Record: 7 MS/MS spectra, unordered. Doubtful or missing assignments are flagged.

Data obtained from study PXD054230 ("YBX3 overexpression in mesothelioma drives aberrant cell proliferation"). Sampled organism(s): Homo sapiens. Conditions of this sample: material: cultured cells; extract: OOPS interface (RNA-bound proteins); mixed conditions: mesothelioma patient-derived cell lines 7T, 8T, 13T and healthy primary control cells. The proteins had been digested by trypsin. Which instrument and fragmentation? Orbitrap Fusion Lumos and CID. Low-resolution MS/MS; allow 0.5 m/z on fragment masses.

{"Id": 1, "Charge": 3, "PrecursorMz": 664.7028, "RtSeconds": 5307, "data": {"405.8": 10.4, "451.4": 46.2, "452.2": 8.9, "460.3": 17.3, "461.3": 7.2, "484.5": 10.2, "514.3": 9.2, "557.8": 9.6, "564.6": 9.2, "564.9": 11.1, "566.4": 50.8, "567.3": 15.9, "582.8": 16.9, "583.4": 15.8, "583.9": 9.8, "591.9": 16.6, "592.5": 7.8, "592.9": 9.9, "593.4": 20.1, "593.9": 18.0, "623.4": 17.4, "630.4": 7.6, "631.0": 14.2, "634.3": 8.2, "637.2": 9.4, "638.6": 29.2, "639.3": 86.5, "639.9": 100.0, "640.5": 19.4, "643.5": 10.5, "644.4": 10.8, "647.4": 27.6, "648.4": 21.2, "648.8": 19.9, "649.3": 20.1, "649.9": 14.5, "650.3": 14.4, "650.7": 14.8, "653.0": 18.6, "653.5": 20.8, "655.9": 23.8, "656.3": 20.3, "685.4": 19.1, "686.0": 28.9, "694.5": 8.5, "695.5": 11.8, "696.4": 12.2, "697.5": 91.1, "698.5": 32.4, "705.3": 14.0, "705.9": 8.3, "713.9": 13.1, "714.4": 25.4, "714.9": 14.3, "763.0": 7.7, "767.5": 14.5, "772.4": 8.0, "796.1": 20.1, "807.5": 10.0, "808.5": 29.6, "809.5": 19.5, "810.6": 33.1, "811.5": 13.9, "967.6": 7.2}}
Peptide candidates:
- (+304.21)-YN(+0.98)ILGTNTIMDK(+304.21)	probable
PTMs: a TMTpro tag on the N-terminus, deamidation on N2 and a TMTpro tag on K12
Precursor error: -1.4 ppm
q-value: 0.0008
Protein: Heterogeneous nuclear ribonucleoprotein U (HNRNPU, Q00839)
Species: Homo sapiens
Fragment annotation: 451.4 [y1+], 566.4 [y2+], 697.5 [y3+], 810.6 [y4+], 592.5 [y8++], 583.4 [b2+], 696.4 [b3+], 967.6 [b6+], 484.5 [b6++], 591.9 [b8++], 648.8 [y9++ or b9++], 452.2 [y1+ 13C], 567.3 [y2+ 13C], 698.5 [y3+ 13C], 811.5 [y4+ 13C]

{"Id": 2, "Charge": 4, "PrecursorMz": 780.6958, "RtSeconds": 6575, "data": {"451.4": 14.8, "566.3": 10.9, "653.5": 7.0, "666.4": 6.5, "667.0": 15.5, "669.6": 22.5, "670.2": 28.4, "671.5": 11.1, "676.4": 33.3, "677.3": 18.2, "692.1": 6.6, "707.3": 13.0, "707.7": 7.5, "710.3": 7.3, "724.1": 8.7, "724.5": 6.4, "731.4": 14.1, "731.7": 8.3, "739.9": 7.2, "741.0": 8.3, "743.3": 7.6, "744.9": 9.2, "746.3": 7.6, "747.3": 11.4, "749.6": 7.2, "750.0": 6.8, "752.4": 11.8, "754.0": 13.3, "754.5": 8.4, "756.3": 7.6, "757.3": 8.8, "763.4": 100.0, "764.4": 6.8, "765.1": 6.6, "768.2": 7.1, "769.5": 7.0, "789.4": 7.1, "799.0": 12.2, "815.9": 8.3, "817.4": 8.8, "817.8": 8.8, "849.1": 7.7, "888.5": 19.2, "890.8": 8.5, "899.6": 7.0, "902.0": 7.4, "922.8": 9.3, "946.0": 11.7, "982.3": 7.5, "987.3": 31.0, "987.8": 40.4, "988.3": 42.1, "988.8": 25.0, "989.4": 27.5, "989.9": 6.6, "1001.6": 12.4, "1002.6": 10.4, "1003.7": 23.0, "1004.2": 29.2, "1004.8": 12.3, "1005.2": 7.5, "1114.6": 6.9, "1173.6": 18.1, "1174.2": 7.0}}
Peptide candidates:
- (+304.21)-IEEVPELPLVVEDK(+304.21)VEGYK(+304.21) + a sodium ion in place of a proton (+21.982 Da) (site open)	probable
Protein: Large ribosomal subunit protein uL4 (RPL4, P36578)
Species: Homo sapiens
Fragment annotation: 451.4 [y1+], 671.5 [y3+], 899.6 [y5+], 666.4 [y6++], 724.1 [y7++], 849.1 [y9++], 1003.7 [y12++], 669.6 [y12+++], 707.3 [y13+++], 1173.6 [y15++], 676.4 [b3+], 1001.6 [b6+], 1114.6 [b7+], 677.3 [b3+ 13C]

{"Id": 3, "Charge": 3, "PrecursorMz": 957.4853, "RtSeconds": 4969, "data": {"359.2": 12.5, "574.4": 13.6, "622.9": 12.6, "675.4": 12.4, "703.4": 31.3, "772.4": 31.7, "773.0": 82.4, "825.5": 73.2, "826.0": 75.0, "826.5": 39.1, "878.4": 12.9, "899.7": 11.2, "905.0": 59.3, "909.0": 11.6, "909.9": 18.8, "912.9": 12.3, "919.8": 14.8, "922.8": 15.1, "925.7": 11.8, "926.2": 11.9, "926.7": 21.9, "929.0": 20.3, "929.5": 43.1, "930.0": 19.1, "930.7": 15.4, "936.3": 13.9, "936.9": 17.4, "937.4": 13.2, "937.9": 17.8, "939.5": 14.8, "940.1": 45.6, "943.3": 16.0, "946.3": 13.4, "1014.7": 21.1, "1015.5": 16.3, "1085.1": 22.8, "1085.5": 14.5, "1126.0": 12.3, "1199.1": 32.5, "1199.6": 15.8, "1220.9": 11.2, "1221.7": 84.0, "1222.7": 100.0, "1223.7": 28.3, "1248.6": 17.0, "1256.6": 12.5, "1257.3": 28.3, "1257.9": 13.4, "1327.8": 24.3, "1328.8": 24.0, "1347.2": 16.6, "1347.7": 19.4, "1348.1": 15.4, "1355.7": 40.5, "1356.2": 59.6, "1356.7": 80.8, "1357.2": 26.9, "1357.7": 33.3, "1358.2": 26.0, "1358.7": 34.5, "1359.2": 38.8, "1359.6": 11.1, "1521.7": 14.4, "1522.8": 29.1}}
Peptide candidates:
- (+304.21)-GLVEPVDVVDNADGTQTVNYVPSR and a sodium ion in place of a proton (+21.982 Da), position not fixed by the fragments	possible
Fragment annotation: 359.2 [y3+], 1221.7 [y11+], 1358.7 [y12+], 772.4 [y14++], 929.0 [y17++], 574.4 [b3+], 703.4 [b4+], 899.7 [b6+], 1014.7 [b7+], 1327.8 [b10+], 825.5 [b13++], 1256.6 [b21++], 1015.5 [b7+ 13C], 1328.8 [b10+ 13C]

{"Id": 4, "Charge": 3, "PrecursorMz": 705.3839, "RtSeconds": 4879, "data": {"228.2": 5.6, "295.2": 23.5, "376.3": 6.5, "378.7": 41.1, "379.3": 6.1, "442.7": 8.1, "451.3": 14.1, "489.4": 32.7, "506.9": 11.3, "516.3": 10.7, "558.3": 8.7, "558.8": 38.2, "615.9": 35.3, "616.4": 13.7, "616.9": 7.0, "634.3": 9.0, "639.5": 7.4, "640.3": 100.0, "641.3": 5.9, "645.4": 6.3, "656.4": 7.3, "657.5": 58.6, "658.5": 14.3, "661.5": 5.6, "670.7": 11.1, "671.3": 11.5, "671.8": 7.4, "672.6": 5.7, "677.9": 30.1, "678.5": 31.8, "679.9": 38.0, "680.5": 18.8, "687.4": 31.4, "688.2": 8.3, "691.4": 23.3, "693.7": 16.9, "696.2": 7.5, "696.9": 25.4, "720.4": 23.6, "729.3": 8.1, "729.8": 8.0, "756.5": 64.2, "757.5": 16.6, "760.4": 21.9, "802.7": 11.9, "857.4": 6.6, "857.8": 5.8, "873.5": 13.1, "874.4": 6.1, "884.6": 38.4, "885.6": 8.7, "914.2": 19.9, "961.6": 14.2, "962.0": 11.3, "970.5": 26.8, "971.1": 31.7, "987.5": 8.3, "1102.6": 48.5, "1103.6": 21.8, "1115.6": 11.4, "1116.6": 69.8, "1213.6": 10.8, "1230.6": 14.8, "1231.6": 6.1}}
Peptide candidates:
- (+304.21)-ALPAVQQN(+0.98)NLDEDLIR	likely
- (+304.21)-ALPAVQQNN(+0.98)LDEDLIR	unlikely
Protein: Ubiquitin-like modifier-activating enzyme 1 (UBA1, P22314)
Species: Homo sapiens
Fragment annotation (top candidate): 516.3 [y4+], 645.4 [y5+], 760.4 [y6+], 873.5 [y7+], 987.5 [y8+], 1102.6 [y9+], 1230.6 [y10+], 615.9 [y10++], 679.9 [y11++], 729.3 [y12++], 376.3 [b1+], 489.4 [b2+], 657.5 [b4+], 756.5 [b5+], 884.6 [b6+], 506.9 [b7++], 677.9 [b10++], 857.4 [b13++], 914.2 [b14++], 1213.6 [y10-NH3+], 720.4 [y12-H2O++], 639.5 [b4-H2O+], 961.6 [b15-H2O++], 970.5 [b15++ or y8-NH3+], 658.5 [b4+ 13C], 757.5 [b5+ 13C], 874.4 [y7+ 13C], 885.6 [b6+ 13C], 1103.6 [y9+ 13C], 1231.6 [y10+ 13C]

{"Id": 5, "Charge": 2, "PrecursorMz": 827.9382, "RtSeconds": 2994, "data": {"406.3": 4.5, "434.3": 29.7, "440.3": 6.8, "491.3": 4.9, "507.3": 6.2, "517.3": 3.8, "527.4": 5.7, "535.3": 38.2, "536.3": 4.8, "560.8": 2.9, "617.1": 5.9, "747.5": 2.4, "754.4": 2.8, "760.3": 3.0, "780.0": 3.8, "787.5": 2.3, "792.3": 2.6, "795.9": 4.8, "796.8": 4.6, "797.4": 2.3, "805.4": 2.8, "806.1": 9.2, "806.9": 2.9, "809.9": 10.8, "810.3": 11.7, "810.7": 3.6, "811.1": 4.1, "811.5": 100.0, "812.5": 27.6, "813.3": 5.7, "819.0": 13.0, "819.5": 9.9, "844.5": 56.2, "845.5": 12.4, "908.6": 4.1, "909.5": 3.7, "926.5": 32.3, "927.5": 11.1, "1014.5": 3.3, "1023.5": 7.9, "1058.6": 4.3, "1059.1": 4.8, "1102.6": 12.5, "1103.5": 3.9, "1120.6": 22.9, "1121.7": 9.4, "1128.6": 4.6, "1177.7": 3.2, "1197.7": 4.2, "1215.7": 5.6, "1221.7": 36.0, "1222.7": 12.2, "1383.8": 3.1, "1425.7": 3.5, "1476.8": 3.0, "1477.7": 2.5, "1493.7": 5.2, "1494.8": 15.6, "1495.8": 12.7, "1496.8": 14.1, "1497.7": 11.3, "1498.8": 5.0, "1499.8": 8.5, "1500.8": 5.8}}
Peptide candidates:
- (+304.21)-ETPPN(+0.98)GNLSPAPR	confident
PTMs: a TMTpro tag on the N-terminus and deamidation on N5
Precursor error: -1.7 ppm
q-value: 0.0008
Protein: Protein PRRC2A (PRRC2A, P48634)
Species: Homo sapiens
Fragment annotation: 440.3 [y4+], 527.4 [y5+], 754.4 [y7+], 811.5 [y8+], 926.5 [y9+], 1023.5 [y10+], 1120.6 [y11+], 560.8 [y11++], 1221.7 [y12+], 434.3 [b1+], 535.3 [b2+], 844.5 [b5+], 1128.6 [b8+], 1215.7 [b9+], 1383.8 [b11+], 908.6 [y9-H2O+], 1102.6 [y11-H2O+], 517.3 [b2-H2O+], 1197.7 [b9-H2O+], 507.3 [a2+], 819.0 [prec-H2O++], 536.3 [b2+ 13C], 812.5 [y8+ 13C], 845.5 [b5+ 13C], 927.5 [y9+ 13C], 1121.7 [y11+ 13C], 1222.7 [y12+ 13C]

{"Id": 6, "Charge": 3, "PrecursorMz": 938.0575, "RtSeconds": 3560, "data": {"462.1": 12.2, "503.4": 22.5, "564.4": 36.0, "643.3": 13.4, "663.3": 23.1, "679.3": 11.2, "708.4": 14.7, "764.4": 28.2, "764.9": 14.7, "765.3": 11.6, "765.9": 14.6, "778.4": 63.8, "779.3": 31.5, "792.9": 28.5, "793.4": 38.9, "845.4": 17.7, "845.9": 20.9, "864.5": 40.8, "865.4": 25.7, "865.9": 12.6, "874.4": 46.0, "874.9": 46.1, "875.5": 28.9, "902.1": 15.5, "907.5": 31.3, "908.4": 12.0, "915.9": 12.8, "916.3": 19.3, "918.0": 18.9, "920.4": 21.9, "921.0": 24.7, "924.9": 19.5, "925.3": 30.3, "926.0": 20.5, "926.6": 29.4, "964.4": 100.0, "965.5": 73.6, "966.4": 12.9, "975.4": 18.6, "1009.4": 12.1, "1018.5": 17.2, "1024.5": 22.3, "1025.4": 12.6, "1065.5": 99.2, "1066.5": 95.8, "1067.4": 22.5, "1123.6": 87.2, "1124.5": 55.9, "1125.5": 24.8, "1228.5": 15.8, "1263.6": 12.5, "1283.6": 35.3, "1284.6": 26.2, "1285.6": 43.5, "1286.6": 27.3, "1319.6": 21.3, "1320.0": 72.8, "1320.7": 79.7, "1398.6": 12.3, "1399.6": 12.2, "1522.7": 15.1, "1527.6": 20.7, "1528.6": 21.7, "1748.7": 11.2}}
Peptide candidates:
- (+304.21)-C(+57.02)VN(+0.98)GQC(+57.02)VC(+57.02)DEGYTGEDC(+57.02)SQLR	confident
PTMs: a TMTpro tag on the N-terminus, carbamidomethylation on C1, deamidation on N3, carbamidomethylation on C6, carbamidomethylation on C8 and carbamidomethylation on C17
Precursor error: -0.8 ppm
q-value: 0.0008
Protein: Tenascin (TNC, P24821)
Species: Homo sapiens
Fragment annotation: 503.4 [y4+], 663.3 [y5+], 778.4 [y6+], 907.5 [y7+], 964.4 [y8+], 1065.5 [y9+], 1228.5 [y10+], 1285.6 [y11+], 643.3 [y11++], 845.4 [y14++], 564.4 [b2+], 679.3 [b3+], 864.5 [b5+], 1024.5 [b6+], 1123.6 [b7+], 1283.6 [b8+], 1398.6 [b9+], 1527.6 [b10+], 764.4 [b10++], 792.9 [b11++], 874.4 [b12++], 925.3 [b13++], 1319.6 [b20++], 779.3 [y6+ 13C], 865.4 [b5+ 13C], 908.4 [y7+ 13C], 965.5 [y8+ 13C], 1025.4 [b6+ 13C], 1124.5 [b7+ 13C], 1284.6 [b8+ 13C], 1286.6 [y11+ 13C], 1399.6 [b9+ 13C], 1528.6 [b10+ 13C]

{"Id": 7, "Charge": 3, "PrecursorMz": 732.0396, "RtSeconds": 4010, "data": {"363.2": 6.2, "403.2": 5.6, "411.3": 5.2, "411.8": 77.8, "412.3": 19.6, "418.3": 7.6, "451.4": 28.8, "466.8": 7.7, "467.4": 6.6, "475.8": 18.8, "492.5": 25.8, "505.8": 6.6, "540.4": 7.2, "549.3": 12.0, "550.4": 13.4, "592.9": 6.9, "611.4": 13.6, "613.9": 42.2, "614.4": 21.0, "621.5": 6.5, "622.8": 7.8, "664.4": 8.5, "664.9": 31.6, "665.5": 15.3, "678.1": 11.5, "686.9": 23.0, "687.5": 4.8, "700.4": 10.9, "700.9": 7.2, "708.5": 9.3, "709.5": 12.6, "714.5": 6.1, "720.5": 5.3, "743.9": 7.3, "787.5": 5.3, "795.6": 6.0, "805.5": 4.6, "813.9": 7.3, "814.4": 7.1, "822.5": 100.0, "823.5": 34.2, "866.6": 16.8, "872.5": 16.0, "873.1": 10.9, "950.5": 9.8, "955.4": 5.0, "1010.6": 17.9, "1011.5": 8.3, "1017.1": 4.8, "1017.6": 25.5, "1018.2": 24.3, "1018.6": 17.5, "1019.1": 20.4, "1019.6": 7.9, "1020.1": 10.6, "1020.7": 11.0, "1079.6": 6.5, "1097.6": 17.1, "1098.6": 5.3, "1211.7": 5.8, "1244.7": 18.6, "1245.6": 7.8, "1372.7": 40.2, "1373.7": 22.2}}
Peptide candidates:
- (+304.21)-IYQN(+0.98)GESFQPNC(+57.02)K(+304.21)	probable
PTMs: a TMTpro tag on the N-terminus, deamidation on N4, carbamidomethylation on C12 and a TMTpro tag on K13
Precursor error: -2.4 ppm
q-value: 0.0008
Protein: CCN family member 1 (CCN1, O00622)
Species: Homo sapiens
Fragment annotation: 451.4 [y1+], 611.4 [y2+], 363.2 [y3++], 822.5 [y4+], 411.8 [y4++], 950.5 [y5+], 475.8 [y5++], 592.9 [y7++], 418.3 [b1+], 709.5 [b3+], 1010.6 [b6+], 505.8 [b6++], 1244.7 [b8+], 622.8 [b8++], 1372.7 [b9+], 686.9 [b9++], 872.5 [b12++], 708.5 [y3-NH3+], 805.5 [y4-NH3+], 613.9 [b8-H2O++], 678.1 [b9-H2O++], 549.3 [y6++ or b7++], 1097.6 [y6+ or b7+], 823.5 [y4+ 13C], 1011.5 [b6+ 13C], 1245.6 [b8+ 13C], 1373.7 [b9+ 13C]